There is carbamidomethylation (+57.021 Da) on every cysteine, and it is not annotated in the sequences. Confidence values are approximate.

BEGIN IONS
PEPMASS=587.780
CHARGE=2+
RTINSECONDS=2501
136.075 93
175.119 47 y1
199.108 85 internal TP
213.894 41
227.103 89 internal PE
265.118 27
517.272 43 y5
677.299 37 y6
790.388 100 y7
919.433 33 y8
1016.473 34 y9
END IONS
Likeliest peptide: GTPELCGVADR
Confidence: 99%
Alternative assignments: none
Mods: only the fixed ones
Formula: C47H79N15O18S
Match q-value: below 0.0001
Precursor neutral mass: 1173.545 Da

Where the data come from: The sample derives from Microbacterium sp. Conditions of this sample: strain: Viu2A. The proteins had been digested by trypsin. The measurements were made on Q Exactive HF.